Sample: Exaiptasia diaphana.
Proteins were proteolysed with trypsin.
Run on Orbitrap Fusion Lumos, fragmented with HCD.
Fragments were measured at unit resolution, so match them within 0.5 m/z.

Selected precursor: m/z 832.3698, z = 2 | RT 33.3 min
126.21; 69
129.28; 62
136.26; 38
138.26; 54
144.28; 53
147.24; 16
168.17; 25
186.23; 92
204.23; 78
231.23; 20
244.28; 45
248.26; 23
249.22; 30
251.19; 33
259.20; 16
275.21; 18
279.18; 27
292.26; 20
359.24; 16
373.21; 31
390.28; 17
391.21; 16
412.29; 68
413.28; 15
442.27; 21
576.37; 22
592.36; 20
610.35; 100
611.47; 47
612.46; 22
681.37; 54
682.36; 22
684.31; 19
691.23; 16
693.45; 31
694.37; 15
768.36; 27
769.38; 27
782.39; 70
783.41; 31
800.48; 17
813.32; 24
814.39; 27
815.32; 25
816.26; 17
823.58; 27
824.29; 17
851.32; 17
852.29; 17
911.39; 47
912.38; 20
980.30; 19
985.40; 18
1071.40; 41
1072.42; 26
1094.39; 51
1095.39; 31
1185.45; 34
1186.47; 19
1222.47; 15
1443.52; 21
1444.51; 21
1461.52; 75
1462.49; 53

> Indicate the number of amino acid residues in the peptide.
13 amino acid residues.

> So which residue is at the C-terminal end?
K, lysine.

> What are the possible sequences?
DYYKNEC(+57.02)DSLQTK (99%)

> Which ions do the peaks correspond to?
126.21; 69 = ?
129.28; 62 = ?
136.26; 38 = immonium Y
138.26; 54 = ?
144.28; 53 = ?
147.24; 16 = y1
168.17; 25 = ?
186.23; 92 = ?
204.23; 78 = ?
231.23; 20 = y2-NH3
244.28; 45 = ?
248.26; 23 = y2
249.22; 30 = ?
251.19; 33 = a2
259.20; 16 = ?
275.21; 18 = ?
279.18; 27 = b2
292.26; 20 = ?
359.24; 16 = y3-NH3
373.21; 31 = ?
390.28; 17 = ?
391.21; 16 = ?
412.29; 68 = ?
413.28; 15 = ?
442.27; 21 = b3
576.37; 22 = y5
592.36; 20 = ?
610.35; 100 = ?
611.47; 47 = ?
612.46; 22 = ?
681.37; 54 = ?
682.36; 22 = ?
684.31; 19 = b5
691.23; 16 = y6
693.45; 31 = y11^2
694.37; 15 = ?
768.36; 27 = ?
769.38; 27 = ?
782.39; 70 = ?
783.41; 31 = ?
800.48; 17 = ?
813.32; 24 = b6
814.39; 27 = ?
815.32; 25 = ?
816.26; 17 = ?
823.58; 27 = precursor-H2O^2
824.29; 17 = ?
851.32; 17 = y7
852.29; 17 = ?
911.39; 47 = ?
912.38; 20 = ?
980.30; 19 = y8
985.40; 18 = ?
1071.40; 41 = ?
1072.42; 26 = ?
1094.39; 51 = y9
1095.39; 31 = y9 isotope
1185.45; 34 = ?
1186.47; 19 = ?
1222.47; 15 = y10
1443.52; 21 = ?
1444.51; 21 = ?
1461.52; 75 = ?
1462.49; 53 = ?